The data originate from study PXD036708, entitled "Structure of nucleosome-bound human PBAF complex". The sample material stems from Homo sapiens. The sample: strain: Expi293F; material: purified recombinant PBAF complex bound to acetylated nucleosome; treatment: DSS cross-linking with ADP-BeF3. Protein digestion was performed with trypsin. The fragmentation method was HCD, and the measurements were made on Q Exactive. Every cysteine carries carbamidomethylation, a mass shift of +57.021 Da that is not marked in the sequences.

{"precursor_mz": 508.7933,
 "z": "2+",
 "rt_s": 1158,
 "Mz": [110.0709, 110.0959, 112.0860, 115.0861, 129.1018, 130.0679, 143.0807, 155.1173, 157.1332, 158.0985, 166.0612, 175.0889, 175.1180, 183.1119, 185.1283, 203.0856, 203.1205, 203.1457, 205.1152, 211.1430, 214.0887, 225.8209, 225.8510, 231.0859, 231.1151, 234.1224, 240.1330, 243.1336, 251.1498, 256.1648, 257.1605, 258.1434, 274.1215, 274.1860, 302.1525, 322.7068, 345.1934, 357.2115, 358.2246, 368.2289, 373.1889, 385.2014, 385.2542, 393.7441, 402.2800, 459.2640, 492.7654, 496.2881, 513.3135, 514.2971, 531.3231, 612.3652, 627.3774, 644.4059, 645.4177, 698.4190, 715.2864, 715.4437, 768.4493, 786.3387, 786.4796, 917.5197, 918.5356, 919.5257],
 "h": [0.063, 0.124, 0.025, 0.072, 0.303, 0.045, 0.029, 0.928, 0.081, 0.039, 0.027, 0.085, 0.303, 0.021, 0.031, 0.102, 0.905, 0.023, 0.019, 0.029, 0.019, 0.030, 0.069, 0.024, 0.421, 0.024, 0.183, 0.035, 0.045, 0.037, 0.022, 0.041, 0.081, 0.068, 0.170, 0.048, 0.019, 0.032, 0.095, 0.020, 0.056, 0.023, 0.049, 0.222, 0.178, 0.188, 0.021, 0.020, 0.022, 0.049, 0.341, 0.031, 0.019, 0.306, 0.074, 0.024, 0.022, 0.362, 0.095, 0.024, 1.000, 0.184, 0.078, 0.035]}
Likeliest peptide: VMAAIEKVR
Certainty: fairly confident, 90%
PTMs: none | Chemical formula: C44H81N13O12S | Calculated monoisotopic mass: 1015.5848 Da | Precursor error: -12.6 ppm | Intensity explained: 72% | Bond coverage: 8 of 8 | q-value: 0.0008 | Measured neutral mass: 1015.572 Da
Fragment ions:
mz,ion
112.0860,R-NH3 immonium
115.0861,internal-AA-CO
143.0807,internal-AA
157.1332,internal-AI-CO
175.0889,internal-MA-CO
175.1180,y1
185.1283,internal-AI
203.0856,internal-MA
203.1205,a2
231.1151,b2
240.1330,internal-EK-H2O
243.1336,internal-IE
256.1648,internal-AAI
257.1605,y2-NH3
258.1434,internal-EK
274.1215,internal-MAA
274.1860,y2
302.1525,b3
322.7068,y5++
345.1934,a4
357.2115,internal-EKV
358.2246,y6++
373.1889,b4
385.2542,y3-NH3
393.7441,y7++
402.2800,y3
459.2640,y8++
513.3135,y4-H2O
514.2971,y4-NH3
531.3231,y4
627.3774,y5-NH3
644.4059,y5
698.4190,y6-NH3
715.4437,y6
786.4796,y7
917.5197,y8